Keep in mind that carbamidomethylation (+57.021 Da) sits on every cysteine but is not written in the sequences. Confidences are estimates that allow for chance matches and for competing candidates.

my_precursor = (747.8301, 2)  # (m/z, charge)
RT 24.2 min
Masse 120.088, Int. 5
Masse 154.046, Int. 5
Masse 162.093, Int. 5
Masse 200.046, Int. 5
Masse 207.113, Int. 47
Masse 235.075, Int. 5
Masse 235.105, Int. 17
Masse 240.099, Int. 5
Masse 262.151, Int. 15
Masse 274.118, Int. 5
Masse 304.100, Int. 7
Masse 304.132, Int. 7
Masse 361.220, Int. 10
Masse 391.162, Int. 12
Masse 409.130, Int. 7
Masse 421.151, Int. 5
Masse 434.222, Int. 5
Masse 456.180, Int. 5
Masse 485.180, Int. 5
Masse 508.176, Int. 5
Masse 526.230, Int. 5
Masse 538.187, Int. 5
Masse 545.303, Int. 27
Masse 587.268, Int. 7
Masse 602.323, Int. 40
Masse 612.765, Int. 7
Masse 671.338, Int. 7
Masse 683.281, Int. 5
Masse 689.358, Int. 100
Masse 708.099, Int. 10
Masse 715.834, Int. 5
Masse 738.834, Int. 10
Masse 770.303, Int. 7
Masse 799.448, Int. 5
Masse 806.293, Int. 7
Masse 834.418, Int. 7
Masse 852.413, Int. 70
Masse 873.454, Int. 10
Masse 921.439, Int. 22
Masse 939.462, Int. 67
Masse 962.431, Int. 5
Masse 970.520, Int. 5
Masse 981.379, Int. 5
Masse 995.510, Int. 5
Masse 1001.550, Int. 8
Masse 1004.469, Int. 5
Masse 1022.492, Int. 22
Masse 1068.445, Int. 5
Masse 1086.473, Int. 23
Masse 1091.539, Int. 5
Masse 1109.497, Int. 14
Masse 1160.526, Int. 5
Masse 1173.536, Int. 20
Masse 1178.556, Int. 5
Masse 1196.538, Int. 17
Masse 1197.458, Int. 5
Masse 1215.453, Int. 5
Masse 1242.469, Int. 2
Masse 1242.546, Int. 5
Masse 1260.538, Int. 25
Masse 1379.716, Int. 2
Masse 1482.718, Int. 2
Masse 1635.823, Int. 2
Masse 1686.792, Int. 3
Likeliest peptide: SFSSM[+15.9949]SYSGPSVSR, almost certain, 99%
Theoretical neutral mass: 1493.6457 Da; Intensity explained: 72%; Bonds covered: 10 of 13; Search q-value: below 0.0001; Neutral mass: 1493.646 Da; Stretches of unproven order: S1-F2, P10-S11, S13-R14
Peak labels:
| m/z | ion |
|---|---|
| 689.358 | y7 |
| 852.413 | y8 |
| 939.462 | y9 |
| 207.113 | a2 |
| 602.323 | y6 |
| 545.303 | y5 |
| 1260.538 | y12 |
| 1086.473 | y10 |
| 921.439 | y9-H2O |
| 1022.492 | y10-CH4SO |
| 1173.536 | y11 |
| 235.105 | b2 |
| 262.151 | y2 |
| 391.162 | b4-H2O |
| 738.834 | p-H2O(2+) |
| 361.220 | y3 |
| 304.132 | b3-H2O |
| 587.268 | y11(2+) |
| 671.338 | y7-H2O |
| 806.293 | b7 |
| 834.418 | y8-H2O |
| 715.834 | p-CH4SO(2+) |
| 1242.546 | y12-H2O |
| 235.075 | internal-SM[+15.9949] |
| 538.187 | b5-H2O |

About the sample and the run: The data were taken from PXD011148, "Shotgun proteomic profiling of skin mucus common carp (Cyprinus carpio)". The sample material stems from Cyprinus carpio. Recorded for this sample: material: skin mucus; treatment: Ichthyophthirius multifiliis exposure by cohabitation; time: 9 days post-exposure; group: exposed 9 days. Proteins were proteolysed with trypsin. Measured on TripleTOF 5600.